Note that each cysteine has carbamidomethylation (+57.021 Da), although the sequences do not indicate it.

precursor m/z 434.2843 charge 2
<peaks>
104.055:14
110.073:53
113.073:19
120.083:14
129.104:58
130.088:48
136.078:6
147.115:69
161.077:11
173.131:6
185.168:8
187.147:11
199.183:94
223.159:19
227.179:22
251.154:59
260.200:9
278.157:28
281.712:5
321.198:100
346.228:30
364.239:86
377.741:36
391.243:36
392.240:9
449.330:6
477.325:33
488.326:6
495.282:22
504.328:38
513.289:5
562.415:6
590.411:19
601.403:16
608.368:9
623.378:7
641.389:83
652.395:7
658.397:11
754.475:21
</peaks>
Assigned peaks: 147.12 [y1 +K], 278.16 [y2 +M], 391.24 [y3 +L], 504.33 [y4 +L], 641.39 [y5 +H], 321.20 [y5++], 754.48 [y6 +L], 377.74 [y6++], 227.18 [b2 +LL], 364.24 [b3 +H], 477.33 [b4 +L], 590.41 [b5 +L], 129.10 [y1-H2O], 130.09 [y1-NH3], 346.23 [b3-H2O], 199.18 [a2], 449.33 [a4], 562.42 [a5], 223.16 [LH-CO internal], 251.15 [LH internal], 495.28 [HLLM internal], 104.06 [M immonium], 110.07 [H immonium]
Call: LLHLLMK (0.99)
Elemental formula: C41H74N10O8S
Calculated monoisotopic mass: 866.5412 Da
Order not fixed by the main ion series: none

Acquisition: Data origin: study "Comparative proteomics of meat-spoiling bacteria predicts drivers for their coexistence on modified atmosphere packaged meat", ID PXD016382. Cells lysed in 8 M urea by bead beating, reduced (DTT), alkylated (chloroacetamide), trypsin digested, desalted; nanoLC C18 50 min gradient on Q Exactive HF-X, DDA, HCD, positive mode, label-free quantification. Sample conditions: material: bacterial cells; medium: meat simulation medium; time: exponential growth phase. The peptides come from proteins digested with trypsin. Acquired on Q Exactive HF-X with HCD.